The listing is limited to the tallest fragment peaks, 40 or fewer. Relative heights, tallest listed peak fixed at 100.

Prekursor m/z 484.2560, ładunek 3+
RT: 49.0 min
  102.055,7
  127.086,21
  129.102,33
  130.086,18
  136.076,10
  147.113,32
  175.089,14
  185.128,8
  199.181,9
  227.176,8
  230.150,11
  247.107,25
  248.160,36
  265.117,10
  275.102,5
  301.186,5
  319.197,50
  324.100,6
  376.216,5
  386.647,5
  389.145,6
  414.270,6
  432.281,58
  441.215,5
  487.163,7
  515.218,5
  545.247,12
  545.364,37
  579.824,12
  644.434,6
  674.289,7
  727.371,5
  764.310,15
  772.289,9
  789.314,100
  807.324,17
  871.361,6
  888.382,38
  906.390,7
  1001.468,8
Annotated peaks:
102.055 → a1
129.102 → y1-H2O
130.086 → y1-NH3
136.076 → imm(Y)
147.113 → y1
185.128 → IA internal
199.181 → II-CO internal
227.176 → II internal
230.150 → y2-H2O
248.160 → y2
265.117 → a2
275.102 → b2-H2O
301.186 → y3-H2O
319.197 → y3
389.145 → b3-H2O
414.270 → y4-H2O
432.281 → y4
515.218 → NRED internal
545.247 → b4-H2O
545.364 → y5
579.824 → y10^2
644.434 → y6
674.289 → b5-H2O
789.314 → b6-H2O
807.324 → b6
888.382 → b7-H2O
906.390 → b7
1001.468 → b8-H2O
Peptide: EYNREDVIIATK
Reliability: secure
Could also be: none found
Calculated monoisotopic mass: 1449.7464 Da; Precursor mass error: -0.1 ppm; Bond coverage: 7 of 11; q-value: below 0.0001; Protein's organism: Bacillus atrophaeus

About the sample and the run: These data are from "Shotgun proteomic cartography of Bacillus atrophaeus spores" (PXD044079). The sample originates from Bacillus atrophaeus ATCC 9372. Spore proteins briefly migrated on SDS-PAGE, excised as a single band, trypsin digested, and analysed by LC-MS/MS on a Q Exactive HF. Conditions of this sample: strain: ATCC 9372; material: spores; extract: SDS-PAGE single band, trypsin digest. enzyme=trypsin. The experiment used Q Exactive HF as its mass spectrometer.